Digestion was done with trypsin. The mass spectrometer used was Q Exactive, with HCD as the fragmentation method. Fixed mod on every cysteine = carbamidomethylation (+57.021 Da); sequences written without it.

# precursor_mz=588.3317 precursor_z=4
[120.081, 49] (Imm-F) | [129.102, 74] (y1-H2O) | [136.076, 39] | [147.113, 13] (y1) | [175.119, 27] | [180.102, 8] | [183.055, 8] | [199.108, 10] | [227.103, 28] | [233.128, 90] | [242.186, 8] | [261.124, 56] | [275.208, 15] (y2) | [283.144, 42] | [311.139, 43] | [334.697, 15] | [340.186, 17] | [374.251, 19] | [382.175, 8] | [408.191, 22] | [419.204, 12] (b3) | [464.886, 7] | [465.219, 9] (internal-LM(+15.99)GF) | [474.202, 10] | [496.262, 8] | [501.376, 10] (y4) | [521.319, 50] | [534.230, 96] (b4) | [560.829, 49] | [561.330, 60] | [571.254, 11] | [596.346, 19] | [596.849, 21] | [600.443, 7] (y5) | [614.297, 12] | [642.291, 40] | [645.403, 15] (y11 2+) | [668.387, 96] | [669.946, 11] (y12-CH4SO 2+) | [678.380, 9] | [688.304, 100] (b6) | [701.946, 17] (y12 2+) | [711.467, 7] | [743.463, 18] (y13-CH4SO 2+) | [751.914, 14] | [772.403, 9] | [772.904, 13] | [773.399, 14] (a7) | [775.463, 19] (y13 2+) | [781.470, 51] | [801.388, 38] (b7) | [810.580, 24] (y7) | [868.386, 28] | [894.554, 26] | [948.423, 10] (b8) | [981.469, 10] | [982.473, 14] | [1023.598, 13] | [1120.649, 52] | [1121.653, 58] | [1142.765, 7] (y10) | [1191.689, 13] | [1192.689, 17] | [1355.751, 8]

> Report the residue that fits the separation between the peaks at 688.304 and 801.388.
The observed gap, 113.084, agrees with the residue mass of leucine or isoleucine (L/I), 113.084.

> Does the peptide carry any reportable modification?
Yes, the peptide carries oxidation on M8 and oxidation on M10.

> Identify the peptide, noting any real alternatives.
RFDDPGLM(+15.99)LM(+15.99)GFKPLVLLKK 0.99

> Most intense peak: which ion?
The signal at m/z 688.304 corresponds to b6, namely the first 6 residues (RFDDPG), charge 1+.

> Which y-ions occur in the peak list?
y1, y2, y4, y5, y7, y10, y11, y12 and y13.